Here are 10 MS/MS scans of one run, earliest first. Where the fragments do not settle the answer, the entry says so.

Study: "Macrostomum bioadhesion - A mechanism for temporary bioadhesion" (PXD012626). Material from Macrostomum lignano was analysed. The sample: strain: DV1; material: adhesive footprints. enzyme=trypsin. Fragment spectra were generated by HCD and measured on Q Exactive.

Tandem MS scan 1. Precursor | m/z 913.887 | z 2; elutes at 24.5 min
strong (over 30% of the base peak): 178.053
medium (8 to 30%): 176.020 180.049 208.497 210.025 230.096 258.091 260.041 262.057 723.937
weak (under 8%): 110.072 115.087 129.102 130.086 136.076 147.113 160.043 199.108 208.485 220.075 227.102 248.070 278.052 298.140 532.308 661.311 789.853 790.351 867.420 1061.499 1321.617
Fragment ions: 147.11 y1, 532.31 y5, 867.42 y8, 1061.50 y10, 1321.62 y12, 661.31 y12(2+), 789.85 y14(2+), 248.07 b2, 129.10 y1-18, 130.09 y1-17, 220.08 a2, 110.07 imm(H), 136.08 imm(Y), 790.35 y14(2+) isotope
Sequence: C[Carbamidomethyl]SPC[Carbamidomethyl]PYGHYGDSQGLK via the M+1 peak
P(correct): 90%
Could also be: n/a
Calculated monoisotopic mass: 1824.7560 Da
Share of listed intensity explained: 20%
Cleavages seen: 6 of 15

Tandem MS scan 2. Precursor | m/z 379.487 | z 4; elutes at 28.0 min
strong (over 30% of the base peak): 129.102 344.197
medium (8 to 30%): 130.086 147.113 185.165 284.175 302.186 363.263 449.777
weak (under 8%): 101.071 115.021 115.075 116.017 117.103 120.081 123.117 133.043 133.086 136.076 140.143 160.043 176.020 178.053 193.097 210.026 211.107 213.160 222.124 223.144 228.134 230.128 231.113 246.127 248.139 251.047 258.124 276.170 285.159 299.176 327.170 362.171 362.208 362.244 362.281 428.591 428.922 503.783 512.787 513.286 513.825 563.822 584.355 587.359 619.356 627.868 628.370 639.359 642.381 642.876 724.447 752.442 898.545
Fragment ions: 147.11 y1, 898.55 y8, 449.78 y8(2+), 513.83 y9(2+), 587.36 y10(2+), 213.16 b2, 584.36 b10(2+), 627.87 b11(2+), 129.10 y1-18, 130.09 y1-17, 642.38 y11-18(2+), 642.88 y11-17(2+), 619.36 b11-17(2+), 185.17 a2, 639.36 int(PQRGIS), 101.07 imm(Q), 120.08 imm(F), 628.37 b11(2+) isotope
Sequence: IVQFKPQRGISIK via the M+1 peak
P(correct): 99%
Could also be: n/a
Calculated monoisotopic mass: 1512.9140 Da
Share of listed intensity explained: 31%
Cleavages seen: 7 of 12

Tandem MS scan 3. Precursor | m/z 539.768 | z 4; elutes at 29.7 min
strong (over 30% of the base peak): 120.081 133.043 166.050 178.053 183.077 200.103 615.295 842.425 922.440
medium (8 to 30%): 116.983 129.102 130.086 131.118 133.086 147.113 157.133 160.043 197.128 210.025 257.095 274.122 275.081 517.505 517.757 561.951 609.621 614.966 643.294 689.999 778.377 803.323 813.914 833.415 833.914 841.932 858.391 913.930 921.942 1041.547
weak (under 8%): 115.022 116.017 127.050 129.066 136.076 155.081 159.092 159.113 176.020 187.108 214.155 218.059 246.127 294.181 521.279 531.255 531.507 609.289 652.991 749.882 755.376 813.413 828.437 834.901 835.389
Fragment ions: 147.11 y1, 294.18 y2, 828.44 y6, 1041.55 y8, 521.28 y8(2+), 749.88 y11(2+), 813.91 y13(2+), 842.43 y14(2+), 561.95 y14(3+), 922.44 y15(2+), 615.30 y15(3+), 652.99 y16(3+), 200.10 b2, 129.10 y1-18, 130.09 y1-17, 833.42 y14-18(2+), 833.91 y14-17(2+), 913.93 y15-17(2+), 183.08 b2-17, 129.07 int(GA), 218.06 int(C[Carbamidomethyl]G), 246.13 int(IC[Carbamidomethyl]-28), 274.12 int(IC[Carbamidomethyl]), 275.08 int(C[Carbamidomethyl]GG), 120.08 imm(F), 133.04 imm(C(cam)), 136.08 imm(Y), 159.09 imm(W)
Sequence: AQIC[Carbamidomethyl]GGAWRN[Deamidated]NVYRTNFK
P(correct): 90%
Could also be: n/a
Calculated monoisotopic mass: 2155.0381 Da
Share of listed intensity explained: 60%
Cleavages seen: 9 of 17

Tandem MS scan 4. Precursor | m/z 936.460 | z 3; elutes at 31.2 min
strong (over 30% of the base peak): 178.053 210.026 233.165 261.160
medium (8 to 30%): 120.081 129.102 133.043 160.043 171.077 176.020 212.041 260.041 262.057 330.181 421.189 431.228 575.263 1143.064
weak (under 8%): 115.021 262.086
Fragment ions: 575.26 y5, 1143.06 y25(2+), 261.16 b2, 421.19 b3, 129.10 y1-18, 233.17 a2, 120.08 imm(F), 133.04 imm(C(cam))
Sequence: IFC[Carbamidomethyl]TPTAGSSSGVTGGGLRAPVGTPC[Carbamidomethyl]GNK via the M+1 peak
P(correct): 60%
Could also be: n/a

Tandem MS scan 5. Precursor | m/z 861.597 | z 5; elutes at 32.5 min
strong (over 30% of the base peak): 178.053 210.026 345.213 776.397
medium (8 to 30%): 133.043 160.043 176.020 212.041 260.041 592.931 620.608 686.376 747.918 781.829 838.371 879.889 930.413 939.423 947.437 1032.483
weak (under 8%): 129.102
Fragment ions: 345.21 y3, 776.40 y7, 947.44 y17(2+), 1032.48 y19(2+), 686.38 b6, 781.83 b13(2+), 838.37 b14(2+), 592.93 b15(3+), 939.42 b16(2+), 129.10 y1-18, 879.89 b15-18(2+), 930.41 b16-18(2+), 133.04 imm(C(cam))
Sequence: ARAC[Carbamidomethyl]VKPDQC[Carbamidomethyl]TC[Carbamidomethyl]DLTTLSC[Carbamidomethyl]GLC[Carbamidomethyl]SQGRC[Carbamidomethyl]VNGVATC[Carbamidomethyl]VPTK via the M+3 peak
P(correct): 60%
Could also be: n/a

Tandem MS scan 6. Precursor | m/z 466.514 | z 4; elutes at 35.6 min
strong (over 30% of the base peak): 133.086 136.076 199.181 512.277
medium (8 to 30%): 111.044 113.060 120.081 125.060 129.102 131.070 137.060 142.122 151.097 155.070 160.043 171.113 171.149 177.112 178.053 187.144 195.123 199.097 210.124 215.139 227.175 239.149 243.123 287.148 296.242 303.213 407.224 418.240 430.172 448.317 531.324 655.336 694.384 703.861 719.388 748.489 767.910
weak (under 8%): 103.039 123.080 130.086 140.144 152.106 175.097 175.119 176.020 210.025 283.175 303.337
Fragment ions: 303.21 y2, 418.24 y3, 531.32 y4, 694.38 y5, 719.39 y12(2+), 767.91 y13(2+), 512.28 y13(3+), 227.18 b2, 129.10 y1-18, 130.09 y1-17, 199.18 a2, 136.08 imm(Y)
Sequence: ILTPGLRSLGC[Carbamidomethyl]YIDRK via the M+1 peak
P(correct): 90%
Could also be: n/a
Calculated monoisotopic mass: 1861.0244 Da
Share of listed intensity explained: 31%
Cleavages seen: 7 of 15

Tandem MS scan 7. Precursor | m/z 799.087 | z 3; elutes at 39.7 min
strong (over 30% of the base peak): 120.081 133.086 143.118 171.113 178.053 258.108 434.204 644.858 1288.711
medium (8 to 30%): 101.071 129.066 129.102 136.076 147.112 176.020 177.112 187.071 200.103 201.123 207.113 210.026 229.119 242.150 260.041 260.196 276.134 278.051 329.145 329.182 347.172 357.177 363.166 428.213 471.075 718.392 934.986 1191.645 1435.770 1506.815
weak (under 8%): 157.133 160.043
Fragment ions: 147.11 y1, 260.20 y2, 1191.65 y11, 1288.71 y12, 644.86 y12(2+), 1435.77 y13, 718.39 y13(2+), 1506.82 y14, 934.99 y17(2+), 171.11 b2, 242.15 b3, 428.21 b5, 129.10 y1-18, 143.12 a2, 129.07 int(AG), 187.07 int(GE), 200.10 int(QA), 201.12 int(EV-28), 229.12 int(EV), 258.11 int(AGE), 276.13 int(FQ), 347.17 int(FQA), 357.18 int(VAGE), 363.17 int(SFQ), 434.20 int(SFQA), 101.07 imm(Q), 120.08 imm(F)
Sequence: AVAGEVSFQAFPSSASK[Carbamidomethyl]LDSVLK
P(correct): 20%
Could also be: AVAGEVSFQAFPSSASKLD[Carbamidomethyl]SVLK (15%)
Same sequence; the site is what is uncertain.

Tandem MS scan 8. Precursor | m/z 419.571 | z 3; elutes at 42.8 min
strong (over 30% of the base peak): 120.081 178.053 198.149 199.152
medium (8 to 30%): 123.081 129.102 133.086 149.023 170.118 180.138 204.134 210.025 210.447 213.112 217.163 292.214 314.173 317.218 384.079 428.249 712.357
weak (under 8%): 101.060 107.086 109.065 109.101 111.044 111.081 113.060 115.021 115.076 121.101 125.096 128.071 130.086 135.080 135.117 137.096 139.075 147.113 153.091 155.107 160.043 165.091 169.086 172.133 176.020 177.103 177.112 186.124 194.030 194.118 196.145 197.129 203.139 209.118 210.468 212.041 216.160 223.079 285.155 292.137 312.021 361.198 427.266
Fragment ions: 147.11 y1, 204.13 y2, 317.22 y3, 361.20 b3, 712.36 b6, 129.10 y1-18, 130.09 y1-17, 186.12 y2-18, 427.27 y4-18, 428.25 y4-17, 177.10 a2, 120.08 imm(F)
Sequence: GFRFFGVQIGK via the M+1 peak
P(correct): 90%
Could also be: n/a
Calculated monoisotopic mass: 1254.6873 Da
Share of listed intensity explained: 18%
Cleavages seen: 5 of 10

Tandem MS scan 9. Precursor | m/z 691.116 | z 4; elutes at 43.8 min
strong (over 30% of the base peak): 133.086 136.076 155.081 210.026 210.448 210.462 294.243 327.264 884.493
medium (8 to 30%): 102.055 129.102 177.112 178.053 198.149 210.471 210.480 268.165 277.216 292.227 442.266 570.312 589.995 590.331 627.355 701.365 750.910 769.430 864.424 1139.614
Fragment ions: 769.43 y6, 1139.61 y10, 570.31 y10(2+), 750.91 y13(2+), 884.49 y16(2+), 590.00 y16(3+), 442.27 b4, 701.37 b6, 864.42 b7, 129.10 y1-18, 177.11 b3-18(2+), 268.17 int(PGL), 102.06 imm(E), 136.08 imm(Y), 590.33 y16(3+) isotope
Sequence: KIEAMQYEPGLTFLGEALHEVRTK via the M+1 peak
P(correct): 90%
Could also be: n/a
Calculated monoisotopic mass: 2759.4316 Da
Share of listed intensity explained: 45%
Cleavages seen: 7 of 23

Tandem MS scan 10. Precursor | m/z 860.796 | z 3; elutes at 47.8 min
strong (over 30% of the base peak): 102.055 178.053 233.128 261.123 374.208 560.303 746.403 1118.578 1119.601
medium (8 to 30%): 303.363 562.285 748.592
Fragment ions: 562.29 y5, 746.40 y7, 1119.60 y10, 560.30 y10(2+), 1118.58 b10, 233.13 int(PY-28), 261.12 int(PY), 374.21 int(PYI), 102.06 imm(E)
Sequence: LRSFSIDGLEVLEPYIALQASEK via the M+2 peak
P(correct): 60%
Could also be: n/a